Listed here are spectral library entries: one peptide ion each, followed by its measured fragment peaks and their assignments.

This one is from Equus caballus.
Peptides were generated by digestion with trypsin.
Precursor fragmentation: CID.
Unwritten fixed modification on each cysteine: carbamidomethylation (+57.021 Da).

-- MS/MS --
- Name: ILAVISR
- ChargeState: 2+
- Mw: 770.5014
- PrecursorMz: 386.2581
72.079: 0.189 (imm. V)
86.096: 0.460 (imm. L/I)
118.086: 0.206
120.081: 0.106
121.051: 0.251
195.124: 0.143
199.180: 0.499 (a2)
227.176: 0.353 (b2)
302.806: 0.114
304.799: 0.202
310.872: 0.095
329.849: 0.092
336.837: 0.227
337.820: 0.346
338.337: 0.095
339.344: 0.099
345.822: 0.203
355.787: 0.210
359.736: 0.098
371.223: 0.091
375.236: 0.159 (y3)
377.215: 0.261
379.216: 0.095
380.824: 0.125
381.128: 0.197
381.296: 1.000
383.119: 0.121
384.224: 0.132
384.582: 0.438
388.257: 0.089
388.391: 0.202
389.815: 0.266
391.192: 0.161
393.198: 0.215
395.204: 0.109
396.219: 0.717
398.794: 0.228
401.292: 0.143
474.301: 0.108 (y4)
545.340: 0.709 (y5)
Chance of being right: 0.85